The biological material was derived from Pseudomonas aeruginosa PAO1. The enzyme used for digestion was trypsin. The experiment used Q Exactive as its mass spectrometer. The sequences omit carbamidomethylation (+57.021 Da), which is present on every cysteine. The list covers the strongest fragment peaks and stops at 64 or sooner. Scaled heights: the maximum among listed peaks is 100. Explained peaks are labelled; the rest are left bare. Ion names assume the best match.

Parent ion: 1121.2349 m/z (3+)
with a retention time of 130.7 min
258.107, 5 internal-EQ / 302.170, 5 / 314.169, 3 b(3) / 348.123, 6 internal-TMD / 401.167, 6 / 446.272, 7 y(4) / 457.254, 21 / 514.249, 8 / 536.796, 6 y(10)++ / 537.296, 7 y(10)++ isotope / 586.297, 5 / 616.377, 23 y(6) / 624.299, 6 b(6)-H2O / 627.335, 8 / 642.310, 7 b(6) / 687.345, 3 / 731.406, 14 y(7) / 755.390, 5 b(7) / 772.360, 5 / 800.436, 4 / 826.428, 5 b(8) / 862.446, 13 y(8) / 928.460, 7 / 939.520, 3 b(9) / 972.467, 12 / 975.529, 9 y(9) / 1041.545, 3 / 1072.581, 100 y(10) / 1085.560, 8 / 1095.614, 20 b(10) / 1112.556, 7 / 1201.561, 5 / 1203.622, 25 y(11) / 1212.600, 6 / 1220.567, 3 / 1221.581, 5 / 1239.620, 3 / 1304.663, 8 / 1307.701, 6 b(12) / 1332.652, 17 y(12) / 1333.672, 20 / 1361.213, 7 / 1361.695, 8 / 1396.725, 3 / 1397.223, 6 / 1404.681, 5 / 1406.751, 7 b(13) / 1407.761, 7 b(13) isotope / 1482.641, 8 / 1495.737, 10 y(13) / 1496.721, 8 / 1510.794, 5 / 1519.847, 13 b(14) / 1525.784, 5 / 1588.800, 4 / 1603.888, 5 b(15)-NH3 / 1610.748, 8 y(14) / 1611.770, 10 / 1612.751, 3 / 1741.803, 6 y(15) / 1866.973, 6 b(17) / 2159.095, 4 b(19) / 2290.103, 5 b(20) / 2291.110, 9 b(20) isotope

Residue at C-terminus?
Arginine (R).

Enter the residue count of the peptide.
Residues: 30.

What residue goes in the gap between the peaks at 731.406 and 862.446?
That is a gap of 131.040, so it matches methionine (M) (residue mass 131.040).

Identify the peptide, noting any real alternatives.
EAIEQALALRPDVITMDYEMPLMDGITAVR
Probability correct: 98%